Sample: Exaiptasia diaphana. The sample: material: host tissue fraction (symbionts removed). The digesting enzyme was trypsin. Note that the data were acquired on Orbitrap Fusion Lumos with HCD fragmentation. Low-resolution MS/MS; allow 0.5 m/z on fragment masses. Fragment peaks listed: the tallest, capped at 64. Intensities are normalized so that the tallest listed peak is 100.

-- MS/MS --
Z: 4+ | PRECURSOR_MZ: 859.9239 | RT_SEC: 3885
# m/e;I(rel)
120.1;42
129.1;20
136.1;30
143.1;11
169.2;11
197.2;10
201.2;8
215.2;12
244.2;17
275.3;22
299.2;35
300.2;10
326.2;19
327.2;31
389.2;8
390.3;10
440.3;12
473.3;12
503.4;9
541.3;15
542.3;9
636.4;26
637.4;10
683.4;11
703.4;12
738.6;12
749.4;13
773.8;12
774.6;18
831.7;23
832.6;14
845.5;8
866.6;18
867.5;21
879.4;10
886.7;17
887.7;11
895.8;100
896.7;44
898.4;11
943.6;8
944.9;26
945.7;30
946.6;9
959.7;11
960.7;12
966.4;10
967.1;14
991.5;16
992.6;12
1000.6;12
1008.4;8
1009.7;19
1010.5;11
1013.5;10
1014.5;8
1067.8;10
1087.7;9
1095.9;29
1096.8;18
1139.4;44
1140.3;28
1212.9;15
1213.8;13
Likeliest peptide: YYLTPVEFFSGDEVGADAADTTKNTAGILDKK
Match confidence: 0.99
Mods: none
Formula: C154H234N36O53
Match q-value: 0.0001
Species: Exaiptasia diaphana
Observed mass: 3435.666 Da
Assigned peaks:
immonium F: 120.1
y1-H2O: 129.1
immonium Y: 136.1
y2: 275.3
a2: 299.2
b2: 327.2
y3: 390.3
b3: 440.3
y4: 503.4
b4: 541.3
y14²⁺: 738.6
y16²⁺: 831.7
y8: 845.5
b7: 866.6
y18²⁺: 895.8
y9: 959.7
y20²⁺: 1009.7
b8: 1013.5
y10: 1087.7
y22²⁺: 1095.9
y23²⁺: 1139.4
y24²⁺: 1212.9